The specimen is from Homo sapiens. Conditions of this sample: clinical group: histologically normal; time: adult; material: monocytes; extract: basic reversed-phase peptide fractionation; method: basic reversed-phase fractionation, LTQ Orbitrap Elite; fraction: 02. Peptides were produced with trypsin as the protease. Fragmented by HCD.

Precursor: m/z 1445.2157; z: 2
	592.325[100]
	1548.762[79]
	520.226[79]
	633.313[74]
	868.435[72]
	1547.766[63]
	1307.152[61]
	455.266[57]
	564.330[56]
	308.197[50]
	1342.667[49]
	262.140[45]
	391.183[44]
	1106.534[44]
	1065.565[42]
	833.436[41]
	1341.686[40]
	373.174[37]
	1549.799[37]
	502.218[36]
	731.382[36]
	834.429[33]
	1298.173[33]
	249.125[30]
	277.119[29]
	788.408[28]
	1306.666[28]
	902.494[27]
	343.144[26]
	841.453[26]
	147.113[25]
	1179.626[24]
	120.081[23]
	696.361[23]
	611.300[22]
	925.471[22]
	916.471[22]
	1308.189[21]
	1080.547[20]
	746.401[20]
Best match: FEPPLFHPNVYPSGTVC(cam)LSILEEDK as its M+1 isotope
Estimated confidence: good, 85%
Lower-ranked matches: anything else, speculative, 15%
Calculated mass: 2887.4102 Da
Cleavages seen: 13 of 24
Source protein: SUMO-conjugating enzyme UBC9 (UBE2I, P63279)
Protein positions: 77-101
Residues the ladder does not order: F1-E2, P3-F6, P8-Y11, P12-G14, T15-V16, C17-L18
Peak labels:
120.08 → F immonium
147.11 → y1
249.13 → a2
262.14 → y2
277.12 → b2
308.20 → internal PPL
373.17 → y3-H2O
391.18 → y3
455.27 → internal PPLF
502.22 → y4-H2O
520.23 → y4
592.33 → internal PPLFH
633.31 → y5
731.38 → b6
746.40 → y6
833.44 → y7
868.44 → b7
1106.53 → y9
1306.67 → y11
1341.69 → b11
1547.77 → y14
1548.76 → y14 isotope